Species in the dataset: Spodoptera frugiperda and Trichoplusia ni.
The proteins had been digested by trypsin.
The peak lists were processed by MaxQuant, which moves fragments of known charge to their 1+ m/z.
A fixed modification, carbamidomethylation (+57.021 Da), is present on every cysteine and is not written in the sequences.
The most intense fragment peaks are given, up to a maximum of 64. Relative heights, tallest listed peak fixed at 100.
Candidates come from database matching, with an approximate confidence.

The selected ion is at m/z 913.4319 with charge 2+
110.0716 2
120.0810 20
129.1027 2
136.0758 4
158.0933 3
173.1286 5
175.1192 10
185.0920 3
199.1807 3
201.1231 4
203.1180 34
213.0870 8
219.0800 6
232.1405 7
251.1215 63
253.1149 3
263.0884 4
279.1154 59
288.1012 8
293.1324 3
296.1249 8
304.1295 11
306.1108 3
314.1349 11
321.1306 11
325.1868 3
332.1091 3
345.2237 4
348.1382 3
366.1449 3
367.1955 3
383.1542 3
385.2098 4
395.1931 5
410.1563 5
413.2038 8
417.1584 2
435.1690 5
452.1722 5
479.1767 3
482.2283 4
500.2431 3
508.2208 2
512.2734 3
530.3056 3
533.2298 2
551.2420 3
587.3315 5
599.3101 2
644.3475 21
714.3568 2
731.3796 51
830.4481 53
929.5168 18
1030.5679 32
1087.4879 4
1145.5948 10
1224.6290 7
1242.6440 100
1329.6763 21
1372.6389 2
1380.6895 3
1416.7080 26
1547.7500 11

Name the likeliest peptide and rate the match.
FMMSSPDTVVSGGGGALGR
ID confidence: firm, 99%
Next best: nothing close

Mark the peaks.
120.08  F immonium
158.09  y(1)-NH3
173.13  int. TV-CO
175.12  y(1)
185.09  int. SP
201.12  int. TV
213.09  int. PD
219.08  int. MS
232.14  y(2)
251.12  a(2)
263.09  int. MM
279.12  b(2)
288.10  int. MSS-H2O
296.12  int. PDT-H2O
306.11  int. MSS
314.13  int. PDT
345.22  y(3)
410.16  b(3)
413.20  int. PDTV
479.18  b(4)-H2O
512.27  int. PDTVV
530.31  y(6)
587.33  y(7)
644.35  y(8)
714.36  y(9)-NH3
731.38  y(9)
830.45  y(10)
929.52  y(11)
1030.57  y(12)
1145.59  y(13)
1224.63  y(14)-H2O
1242.64  y(14)
1329.68  y(15)
1416.71  y(16)
1547.75  y(17)

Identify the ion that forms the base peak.
The peak at m/z 1242.6440 comes from y(14), that is, the last 14 residues (PDTVVSGGGGALGR), charge 1+.

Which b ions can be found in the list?
b2 and b3.

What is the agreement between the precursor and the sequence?
Error -0.3 ppm vs. calculated m/z 913.4322.

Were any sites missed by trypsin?
Missed cleavages: none.